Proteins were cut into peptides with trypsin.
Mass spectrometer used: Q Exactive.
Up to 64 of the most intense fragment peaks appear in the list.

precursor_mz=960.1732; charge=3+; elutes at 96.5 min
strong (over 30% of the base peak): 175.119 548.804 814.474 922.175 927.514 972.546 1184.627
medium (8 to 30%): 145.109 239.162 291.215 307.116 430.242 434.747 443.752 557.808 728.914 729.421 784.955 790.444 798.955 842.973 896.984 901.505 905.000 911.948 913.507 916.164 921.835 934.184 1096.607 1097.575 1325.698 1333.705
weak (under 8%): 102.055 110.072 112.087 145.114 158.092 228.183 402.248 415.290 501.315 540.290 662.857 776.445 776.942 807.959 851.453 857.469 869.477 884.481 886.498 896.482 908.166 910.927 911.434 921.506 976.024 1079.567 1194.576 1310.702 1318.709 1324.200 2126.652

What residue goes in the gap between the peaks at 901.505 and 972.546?
Gap 71.041: alanine (A), residue mass 71.037.

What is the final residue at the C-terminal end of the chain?
Arginine (R)

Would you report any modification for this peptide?
Modified: yes (an iTRAQ 4-plex tag on the N-terminus, phosphorylation on S4 and an iTRAQ 4-plex tag on K11).

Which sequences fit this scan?
(itraq4)-RRVS(ph)QDLDVEK(itraq4)PDASPTSLQLR (confidence 0.99)

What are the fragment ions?
imm. E 102.06; imm. R-NH3 112.09; whole tag 145.11; y(1)-NH3 158.09; y(1) 175.12; internal-EK(itraq4) 402.25; b(6)-H3PO4++ 434.75; internal-VEK(itraq4) 501.32; b(8)-H3PO4++ 548.80; b(10)-H3PO4++ 662.86; y(12)++ 728.91; y(12)++ iso1 729.42; b(11)-H3PO4++ 798.96; y(7) 814.47; y(14)++ 842.97; y(8)-NH3 884.48; b(12)++ 896.48; b(12)++ iso1 896.98; y(8) 901.51; b(13)-H3PO4++ 905.00; p-H3PO4+++ 927.51; y(9) 972.55; b(8)-H3PO4 1096.61; y(11) 1184.63; b(8) 1194.58

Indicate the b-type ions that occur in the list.
b8 and b12.

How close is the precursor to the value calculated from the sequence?
From the calculated m/z, 960.1724, an error of +0.9 ppm follows.

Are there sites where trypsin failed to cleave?
Number missed: 2, directly after R1 and R2.

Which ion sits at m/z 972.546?
m/z 972.546 is due to y(9), that is, the last 9 residues (ASPTSLQLR), charge 1+.